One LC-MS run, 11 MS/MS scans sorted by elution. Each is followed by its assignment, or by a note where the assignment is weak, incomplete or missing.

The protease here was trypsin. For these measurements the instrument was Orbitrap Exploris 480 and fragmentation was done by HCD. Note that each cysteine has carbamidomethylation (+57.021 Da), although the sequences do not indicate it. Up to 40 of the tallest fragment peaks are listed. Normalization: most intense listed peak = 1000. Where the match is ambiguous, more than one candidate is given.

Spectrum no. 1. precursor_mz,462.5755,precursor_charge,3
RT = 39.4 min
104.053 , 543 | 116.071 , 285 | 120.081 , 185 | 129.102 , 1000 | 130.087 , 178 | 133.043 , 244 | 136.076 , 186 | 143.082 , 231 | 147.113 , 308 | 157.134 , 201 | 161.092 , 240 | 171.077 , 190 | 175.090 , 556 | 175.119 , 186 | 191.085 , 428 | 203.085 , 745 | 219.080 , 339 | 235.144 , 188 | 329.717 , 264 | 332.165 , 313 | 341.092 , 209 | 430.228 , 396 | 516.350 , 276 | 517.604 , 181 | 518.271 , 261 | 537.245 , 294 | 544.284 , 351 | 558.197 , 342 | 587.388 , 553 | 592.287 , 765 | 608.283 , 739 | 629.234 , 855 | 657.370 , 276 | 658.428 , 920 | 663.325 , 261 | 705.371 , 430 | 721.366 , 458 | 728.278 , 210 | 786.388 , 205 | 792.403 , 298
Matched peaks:
129.102 y1-H2O
130.087 y1-NH3
133.043 imm C(cam)
147.113 y1
329.717 y6^2
341.092 b3-NH3
516.350 y4
558.197 b5
587.388 y5
629.234 b6
658.428 y6
Proposed peptides:
1. QS[Dehydrated]CEAAVAAIQKK (70%)
2. QSCE[Dehydrated]AAVAAIQKK (15%)
Too few site-determining ions to place the modification firmly.

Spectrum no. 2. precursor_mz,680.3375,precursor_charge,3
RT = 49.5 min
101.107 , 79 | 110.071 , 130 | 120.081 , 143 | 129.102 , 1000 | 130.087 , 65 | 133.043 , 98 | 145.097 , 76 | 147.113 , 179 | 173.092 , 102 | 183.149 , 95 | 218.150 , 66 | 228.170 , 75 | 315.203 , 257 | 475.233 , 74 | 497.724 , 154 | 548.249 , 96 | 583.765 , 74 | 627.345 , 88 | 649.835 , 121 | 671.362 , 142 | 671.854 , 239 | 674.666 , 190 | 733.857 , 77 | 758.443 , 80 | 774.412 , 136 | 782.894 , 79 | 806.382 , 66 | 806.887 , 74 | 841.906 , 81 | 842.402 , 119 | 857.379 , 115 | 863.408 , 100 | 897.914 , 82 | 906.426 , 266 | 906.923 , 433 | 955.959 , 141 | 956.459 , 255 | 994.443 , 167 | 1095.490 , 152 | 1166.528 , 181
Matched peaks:
101.107 a1
110.071 imm H
120.081 imm F
129.102 y1-H2O
130.087 y1-NH3
133.043 imm C(cam)
145.097 internal AT-CO
147.113 y1
173.092 internal AT
218.150 y2
228.170 b2
315.203 y3
475.233 y4
497.724 y9^2
548.249 y10^2
583.765 y11^2
627.345 b6
674.666 prec-NH3^3
774.412 b7
782.894 b15^2
806.382 y15^2
806.887 y15^2+i
841.906 y16^2
842.402 y16^2+i
857.379 y8
897.914 y17-NH3^2
906.426 y17^2
906.923 y17^2+i
955.959 y18^2
956.459 y18^2+i
994.443 y9
1095.490 y10
1166.528 y11
Proposed peptides:
1. KVEAAQFVATHD[Dehydrated]GEVCPAK (55%)
2. KVEAAQFVATHDGE[Dehydrated]VCPAK (30%)
Too few site-determining ions to place the modification firmly.

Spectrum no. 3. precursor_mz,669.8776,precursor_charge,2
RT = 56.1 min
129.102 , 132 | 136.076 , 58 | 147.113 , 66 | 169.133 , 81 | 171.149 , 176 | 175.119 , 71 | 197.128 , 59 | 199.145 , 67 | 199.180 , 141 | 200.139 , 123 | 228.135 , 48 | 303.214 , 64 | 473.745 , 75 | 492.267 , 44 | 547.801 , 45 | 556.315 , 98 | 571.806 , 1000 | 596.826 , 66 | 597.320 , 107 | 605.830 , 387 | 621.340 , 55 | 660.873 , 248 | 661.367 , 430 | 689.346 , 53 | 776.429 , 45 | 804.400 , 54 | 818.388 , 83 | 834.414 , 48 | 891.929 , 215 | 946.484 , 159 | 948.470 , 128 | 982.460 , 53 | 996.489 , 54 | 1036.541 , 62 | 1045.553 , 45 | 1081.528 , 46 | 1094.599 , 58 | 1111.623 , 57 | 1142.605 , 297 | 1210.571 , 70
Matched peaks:
129.102 y1-H2O
147.113 y1
200.139 a2
228.135 b2
303.214 y2
547.801 y9-NH3^2
556.315 y9^2
596.826 b10^2
660.873 prec-H2O^2
661.367 prec-NH3^2
1036.541 b9
1094.599 y9-NH3
1111.623 y9
Proposed peptides:
1. QVPTEIRPDRK (50%)

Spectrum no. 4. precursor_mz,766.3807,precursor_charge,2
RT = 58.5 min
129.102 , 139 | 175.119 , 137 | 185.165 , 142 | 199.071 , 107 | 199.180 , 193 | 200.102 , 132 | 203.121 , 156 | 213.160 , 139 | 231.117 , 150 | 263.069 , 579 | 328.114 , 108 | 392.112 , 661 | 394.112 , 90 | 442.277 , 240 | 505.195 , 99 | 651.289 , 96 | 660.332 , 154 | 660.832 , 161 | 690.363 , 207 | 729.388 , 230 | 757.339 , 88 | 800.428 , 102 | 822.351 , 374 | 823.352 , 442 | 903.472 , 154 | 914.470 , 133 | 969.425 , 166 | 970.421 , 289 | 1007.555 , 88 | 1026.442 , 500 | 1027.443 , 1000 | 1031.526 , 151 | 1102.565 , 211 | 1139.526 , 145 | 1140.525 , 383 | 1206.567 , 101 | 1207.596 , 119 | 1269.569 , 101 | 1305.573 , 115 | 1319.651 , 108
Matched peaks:
199.180 a2
442.277 y4
729.388 y7
800.428 y8
914.470 y9
1269.569 b12-NH3
1305.573 y12
Proposed peptides:
1. ILDEM[Oxidation]NASAEPVRA (80%)

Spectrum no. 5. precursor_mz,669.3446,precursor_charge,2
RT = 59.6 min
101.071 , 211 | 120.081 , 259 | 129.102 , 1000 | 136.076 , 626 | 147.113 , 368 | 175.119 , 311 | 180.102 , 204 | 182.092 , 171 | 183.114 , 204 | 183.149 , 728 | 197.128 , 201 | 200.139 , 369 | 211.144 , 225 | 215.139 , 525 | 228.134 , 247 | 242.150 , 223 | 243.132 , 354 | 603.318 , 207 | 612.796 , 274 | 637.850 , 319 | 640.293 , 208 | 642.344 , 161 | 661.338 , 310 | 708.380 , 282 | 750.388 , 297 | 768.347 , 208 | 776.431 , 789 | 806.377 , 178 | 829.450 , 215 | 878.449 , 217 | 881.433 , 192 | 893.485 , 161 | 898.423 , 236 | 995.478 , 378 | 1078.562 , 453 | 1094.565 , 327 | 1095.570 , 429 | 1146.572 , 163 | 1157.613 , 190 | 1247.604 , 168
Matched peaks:
101.071 imm Q
129.102 y1-H2O
136.076 imm Y
147.113 y1
215.139 a2
243.132 b2
640.293 y5
768.347 y6
881.433 y7
995.478 y8
Proposed peptides:
1. ELVNLQTDYNK with an M+1 precursor (99%)
Share of listed intensity explained: 32%
Cleavages seen: 6 of 10

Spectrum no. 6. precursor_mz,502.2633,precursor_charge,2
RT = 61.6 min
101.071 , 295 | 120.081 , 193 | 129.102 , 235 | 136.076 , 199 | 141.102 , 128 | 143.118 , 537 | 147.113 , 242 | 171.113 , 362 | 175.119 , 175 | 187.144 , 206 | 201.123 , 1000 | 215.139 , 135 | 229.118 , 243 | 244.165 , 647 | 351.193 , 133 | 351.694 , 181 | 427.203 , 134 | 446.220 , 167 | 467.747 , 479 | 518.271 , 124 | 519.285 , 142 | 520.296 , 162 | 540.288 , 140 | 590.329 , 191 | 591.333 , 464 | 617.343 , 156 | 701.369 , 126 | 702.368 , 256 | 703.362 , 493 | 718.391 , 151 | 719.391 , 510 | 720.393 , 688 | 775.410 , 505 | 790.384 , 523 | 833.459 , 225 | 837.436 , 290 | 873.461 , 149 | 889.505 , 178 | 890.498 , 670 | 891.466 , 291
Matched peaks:
120.081 imm F
129.102 y1-H2O
147.113 y1
201.123 a2
229.118 b2
518.271 y4
617.343 y5
775.410 y7
Proposed peptides:
1. DISAVSFHK (65%)

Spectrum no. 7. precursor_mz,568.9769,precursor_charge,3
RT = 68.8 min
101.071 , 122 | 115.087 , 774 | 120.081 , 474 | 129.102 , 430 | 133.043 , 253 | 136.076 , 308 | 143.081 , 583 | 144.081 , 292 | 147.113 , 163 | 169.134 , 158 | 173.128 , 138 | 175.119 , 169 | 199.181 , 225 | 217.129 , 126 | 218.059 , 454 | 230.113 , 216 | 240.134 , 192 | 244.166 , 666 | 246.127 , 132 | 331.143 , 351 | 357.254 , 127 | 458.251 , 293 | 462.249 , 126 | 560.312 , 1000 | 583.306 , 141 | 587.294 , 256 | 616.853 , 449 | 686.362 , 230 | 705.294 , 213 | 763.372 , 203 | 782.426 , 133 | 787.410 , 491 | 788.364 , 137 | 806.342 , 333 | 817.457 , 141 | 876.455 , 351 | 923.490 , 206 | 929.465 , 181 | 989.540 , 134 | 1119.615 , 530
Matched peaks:
115.087 a2
129.102 y1-H2O
133.043 imm C(cam)
143.081 b2
147.113 y1
244.166 y2
331.143 internal GCI
462.249 y8^2
560.312 y10^2
616.853 y11^2
782.426 b8
923.490 y8
1119.615 y10
Proposed peptides:
1. AAGCILPVSHNLDIPK (20%)
2. AAGCILPVSHDLNIPK (20%)
Another sequence also explains some of the peaks.

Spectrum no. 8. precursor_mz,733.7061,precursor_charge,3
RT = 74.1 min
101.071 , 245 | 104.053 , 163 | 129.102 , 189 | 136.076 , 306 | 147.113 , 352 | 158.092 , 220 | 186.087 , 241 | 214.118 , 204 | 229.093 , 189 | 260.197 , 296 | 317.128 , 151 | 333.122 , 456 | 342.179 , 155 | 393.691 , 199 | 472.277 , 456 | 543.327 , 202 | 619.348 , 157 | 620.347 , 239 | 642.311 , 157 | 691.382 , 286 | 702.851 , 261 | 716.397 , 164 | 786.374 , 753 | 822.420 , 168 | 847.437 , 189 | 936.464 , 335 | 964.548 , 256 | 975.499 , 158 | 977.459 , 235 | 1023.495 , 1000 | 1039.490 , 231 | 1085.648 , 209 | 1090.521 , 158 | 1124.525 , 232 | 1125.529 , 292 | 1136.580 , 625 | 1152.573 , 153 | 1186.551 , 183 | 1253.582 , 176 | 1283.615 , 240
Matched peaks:
136.076 imm Y
158.092 y1-NH3
229.093 b2
393.691 y7^2
786.374 y7
1023.495 b10
1186.551 b11
Proposed peptides:
1. NNAISLSHGEYILPVDADNR with an M+1 precursor (25%)

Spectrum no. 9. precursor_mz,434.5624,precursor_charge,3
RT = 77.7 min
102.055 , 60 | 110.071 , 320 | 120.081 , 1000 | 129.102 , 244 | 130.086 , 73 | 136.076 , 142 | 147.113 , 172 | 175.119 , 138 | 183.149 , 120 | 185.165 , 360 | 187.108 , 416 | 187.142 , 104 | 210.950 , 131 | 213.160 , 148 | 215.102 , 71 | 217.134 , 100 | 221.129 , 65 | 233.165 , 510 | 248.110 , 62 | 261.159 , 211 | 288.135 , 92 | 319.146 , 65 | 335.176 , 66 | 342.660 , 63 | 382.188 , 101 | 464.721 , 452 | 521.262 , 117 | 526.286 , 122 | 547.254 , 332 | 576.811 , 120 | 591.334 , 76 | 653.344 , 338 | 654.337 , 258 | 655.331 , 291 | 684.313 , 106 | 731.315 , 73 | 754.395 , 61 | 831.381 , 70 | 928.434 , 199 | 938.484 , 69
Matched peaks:
110.071 imm H
120.081 imm F
129.102 y1-H2O
130.086 y1-NH3
147.113 y1
233.165 a2
261.159 b2
335.176 y3
342.660 y6^2
382.188 internal PFH
464.721 y8^2
521.262 y9^2
547.254 y5
684.313 y6
831.381 y7
928.434 y8
Proposed peptides:
1. IFLPFHPN[Deamidated]GMK (98%)
Share of listed intensity explained: 54%
Cleavages seen: 7 of 10

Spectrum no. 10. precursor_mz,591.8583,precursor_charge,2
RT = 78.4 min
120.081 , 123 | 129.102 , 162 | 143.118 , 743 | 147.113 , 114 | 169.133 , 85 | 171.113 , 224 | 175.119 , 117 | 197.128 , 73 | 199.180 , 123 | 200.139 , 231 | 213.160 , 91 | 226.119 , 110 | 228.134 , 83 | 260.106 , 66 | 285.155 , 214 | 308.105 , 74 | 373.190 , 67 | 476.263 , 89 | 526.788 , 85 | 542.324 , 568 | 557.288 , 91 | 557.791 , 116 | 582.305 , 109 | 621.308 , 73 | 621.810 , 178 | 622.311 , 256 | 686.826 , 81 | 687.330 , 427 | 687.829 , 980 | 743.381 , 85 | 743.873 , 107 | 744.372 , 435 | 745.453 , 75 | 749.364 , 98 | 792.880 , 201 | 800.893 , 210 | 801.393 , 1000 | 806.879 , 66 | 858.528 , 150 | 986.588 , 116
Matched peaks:
129.102 y1-H2O
147.113 y1
169.133 a2
197.128 b2
542.324 y9^2
858.528 y7
986.588 y8
Proposed peptides:
1. VPQIIDELKK (90%)
Share of listed intensity explained: 15%
Cleavages seen: 4 of 9
Cleavage: one end was not made by the enzyme

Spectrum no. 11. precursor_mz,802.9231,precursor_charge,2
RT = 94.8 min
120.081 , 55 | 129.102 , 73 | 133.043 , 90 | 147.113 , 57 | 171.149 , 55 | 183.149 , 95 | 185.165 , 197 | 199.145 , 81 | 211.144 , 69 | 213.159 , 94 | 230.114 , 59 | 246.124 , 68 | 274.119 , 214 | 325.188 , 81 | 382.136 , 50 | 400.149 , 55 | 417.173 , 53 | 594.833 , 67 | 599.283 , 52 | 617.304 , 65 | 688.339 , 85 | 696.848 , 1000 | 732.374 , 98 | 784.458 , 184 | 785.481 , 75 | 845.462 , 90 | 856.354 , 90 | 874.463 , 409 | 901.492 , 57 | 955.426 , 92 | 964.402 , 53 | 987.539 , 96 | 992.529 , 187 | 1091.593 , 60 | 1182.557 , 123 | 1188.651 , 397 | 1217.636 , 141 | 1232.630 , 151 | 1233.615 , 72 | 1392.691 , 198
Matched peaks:
246.124 a2
274.119 b2
599.283 b5-H2O
874.463 y8
987.539 y9
1217.636 y11
Proposed peptides:
1. SWITEIPEITTTGR with an M+1 precursor (90%)
Share of listed intensity explained: 19%
Cleavages seen: 4 of 13